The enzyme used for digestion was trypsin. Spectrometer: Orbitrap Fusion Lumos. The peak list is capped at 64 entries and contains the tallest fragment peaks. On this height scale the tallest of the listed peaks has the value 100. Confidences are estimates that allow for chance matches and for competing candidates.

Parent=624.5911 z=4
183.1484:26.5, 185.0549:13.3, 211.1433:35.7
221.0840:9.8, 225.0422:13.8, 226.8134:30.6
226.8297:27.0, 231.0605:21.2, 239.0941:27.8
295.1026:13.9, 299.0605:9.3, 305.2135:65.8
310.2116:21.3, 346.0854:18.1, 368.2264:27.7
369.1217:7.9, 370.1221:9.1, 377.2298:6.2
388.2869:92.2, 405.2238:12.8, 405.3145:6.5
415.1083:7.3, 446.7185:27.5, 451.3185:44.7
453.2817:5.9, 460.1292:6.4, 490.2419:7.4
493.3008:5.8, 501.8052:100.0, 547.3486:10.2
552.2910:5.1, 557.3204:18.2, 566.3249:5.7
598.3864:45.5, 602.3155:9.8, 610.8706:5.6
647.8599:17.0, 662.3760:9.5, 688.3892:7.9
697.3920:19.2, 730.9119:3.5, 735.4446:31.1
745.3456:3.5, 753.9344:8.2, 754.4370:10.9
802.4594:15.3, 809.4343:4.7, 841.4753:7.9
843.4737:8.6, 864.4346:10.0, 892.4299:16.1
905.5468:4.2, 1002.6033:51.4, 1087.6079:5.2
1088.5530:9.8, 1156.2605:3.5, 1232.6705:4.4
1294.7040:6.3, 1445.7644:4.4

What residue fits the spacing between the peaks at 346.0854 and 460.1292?
They sit 114.0438 apart, and that matches asparagine (N) (residue mass 114.0429).

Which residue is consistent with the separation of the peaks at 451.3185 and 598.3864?
A residue mass of 147.0684, that of phenylalanine (F), matches the observed gap of 147.0679.

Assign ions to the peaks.
451.3185 y1+ +K[+304.2071]; 598.3864 y2+ +F; 735.4446 y3+ +H; 368.2264 y3++; 905.5468 y5+ +GL; 453.2817 y5++; 1002.6033 y6+ +P; 501.8052 y6++; 566.3249 y7++ +E; 1294.7040 y8+ +Y; 647.8599 y8++; 697.3920 y9++ +V; 753.9344 y10++ +L; 802.4594 y11++ +P; 231.0605 b2+ +DD; 346.0854 b3+ +D; 460.1292 b4+ +N; 892.4299 b5+ +K[+304.2071]; 446.7185 b5++; 557.3204 y7-H2O++; 688.3892 y9-H2O++; 864.4346 a5+; 183.1484 int. PL-CO; 211.1433 int. PL; 310.2116 int. PLV; 405.2238 int. PGLH; 547.3486 int. NK[+304.2071]; 552.2910 int. PGLHF; 602.3155 int. PLVYE; 662.3760 int. DNK[+304.2071]; 305.2135 intact tag; 754.4370 y10++ iso1

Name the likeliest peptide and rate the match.
DDDNK[+304.2071]PLVYEPGLHFK[+304.2071]
Match confidence: very high

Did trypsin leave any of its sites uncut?
No missed cleavages.

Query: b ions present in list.
b2, b3, b4 and b5.

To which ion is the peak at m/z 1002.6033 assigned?
At m/z 1002.6033 the ion is y6+, which denotes the last 6 residues (PGLHFK), charge 1+.

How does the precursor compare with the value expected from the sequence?
theoretical_mz=624.5911; error=0.0 ppm.